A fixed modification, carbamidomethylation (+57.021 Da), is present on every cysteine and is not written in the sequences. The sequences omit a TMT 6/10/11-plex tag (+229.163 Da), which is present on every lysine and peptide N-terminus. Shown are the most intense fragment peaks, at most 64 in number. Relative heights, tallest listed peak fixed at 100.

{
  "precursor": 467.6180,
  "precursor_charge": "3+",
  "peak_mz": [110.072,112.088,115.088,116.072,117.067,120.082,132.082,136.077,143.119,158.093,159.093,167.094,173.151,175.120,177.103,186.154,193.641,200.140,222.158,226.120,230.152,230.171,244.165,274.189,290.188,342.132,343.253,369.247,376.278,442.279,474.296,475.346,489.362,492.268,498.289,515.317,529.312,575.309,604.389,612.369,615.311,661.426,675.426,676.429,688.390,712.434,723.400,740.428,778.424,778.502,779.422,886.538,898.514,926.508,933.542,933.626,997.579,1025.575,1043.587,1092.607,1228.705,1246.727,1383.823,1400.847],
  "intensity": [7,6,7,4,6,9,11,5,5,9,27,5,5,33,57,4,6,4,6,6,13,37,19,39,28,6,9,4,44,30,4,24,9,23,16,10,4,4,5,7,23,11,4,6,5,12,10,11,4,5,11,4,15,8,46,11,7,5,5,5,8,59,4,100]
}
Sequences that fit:
- REPQWVK, probability 0.99
Modifications: only the fixed ones; Formula: C59[13C]8H107N15[15N]2O15; Calculated monoisotopic mass: 1399.8342 Da; Precursor error: -1.4 ppm; Intensity explained: 39%; Source protein: Isoleucine--tRNA ligase (ileS, Q0K7A0); Protein's organism: Cupriavidus necator
Matched peaks:
376.28 y1
475.35 y2
661.43 y3
886.54 y5
193.64 b1²⁺
515.32 b2
612.37 b3
740.43 b4
926.51 b5
1025.58 b6
997.58 y6-H2O
498.29 b2-NH3
723.40 b4-NH3
712.43 a4
898.51 a5
1400.85 p
112.09 R-NH3 immonium
159.09 W immonium
230.17 cleaved tag

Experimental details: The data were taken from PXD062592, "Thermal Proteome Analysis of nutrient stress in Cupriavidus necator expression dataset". Species: Cupriavidus necator H16. Sample conditions: strain: H16; material: cells. Proteins were proteolysed with trypsin. The peptides were measured on Q Exactive. The peak lists were processed by MaxQuant, which moves fragments of known charge to their 1+ m/z.